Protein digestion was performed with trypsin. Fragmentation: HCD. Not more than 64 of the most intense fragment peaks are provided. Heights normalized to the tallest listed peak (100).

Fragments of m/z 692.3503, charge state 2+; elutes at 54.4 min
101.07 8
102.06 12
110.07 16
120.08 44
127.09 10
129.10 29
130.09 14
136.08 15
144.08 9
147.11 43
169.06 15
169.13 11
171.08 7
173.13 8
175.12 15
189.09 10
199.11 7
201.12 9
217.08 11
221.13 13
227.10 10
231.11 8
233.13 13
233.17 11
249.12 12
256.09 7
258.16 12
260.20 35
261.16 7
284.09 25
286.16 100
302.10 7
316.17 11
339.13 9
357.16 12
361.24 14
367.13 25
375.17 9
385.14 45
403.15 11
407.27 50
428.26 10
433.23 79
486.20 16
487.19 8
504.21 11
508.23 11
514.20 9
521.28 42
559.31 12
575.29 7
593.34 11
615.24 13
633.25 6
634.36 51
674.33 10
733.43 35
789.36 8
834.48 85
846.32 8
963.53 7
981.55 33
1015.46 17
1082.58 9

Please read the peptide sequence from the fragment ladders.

Since the precursor at m/z 692.3503 has charge 2+, its neutral mass is 1382.686 Da.

y ions: C-terminus first, starting mass water plus a proton (19.018):
y1 147.11: +128.09 = K
y2 260.20: +113.09 = L/I
y3 361.24: +101.04 = T
y4 521.28: +160.04 = C(+57.02)
y5 634.36: +113.08 = L/I
y6 733.43: +99.07 = V
y7 834.48: +101.05 = T
y8 981.55: +147.07 = F
Step from the last y ion to MH+: 402.14 = an open gap

Series: b; read from: N-terminus; start: a proton (1.007):
b? 302.10: +301.09 = tentatively D + W, order unknown
b? 403.15: +101.05 = T

Sequence with mass gaps: [301.09 Da]TFTVLC(cam)TLK. Leu and Ile weigh the same, so both are written L.

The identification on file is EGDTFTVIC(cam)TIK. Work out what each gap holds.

Gap 301.09 -> EGD (301.091)
Whole peptide: calculated 1382.675 Da, measured 1382.686.

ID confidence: high
Annotation: 147.11 is y1 +K, 260.20 is y2 +I, 361.24 is y3 +T, 521.28 is y4 +C(cam), 634.36 is y5 +I, 733.43 is y6 +V, 834.48 is y7 +T, 981.55 is y8 +F, 302.10 is b3 +EGD, 403.15 is b4 +T, 129.10 is y1-H2O, 130.09 is y1-NH3, 963.53 is y8-H2O, 169.06 is b2-H2O, 284.09 is b3-H2O, 385.14 is b4-H2O, 633.25 is b6-H2O, 102.06 is a1, 173.13 is int TV-CO, 189.09 is int DT-CO, 201.12 is int TV, 217.08 is int DT, 221.13 is int TF-CO, 231.11 is int TF-H2O, 249.12 is int TF, 120.08 is Imm-F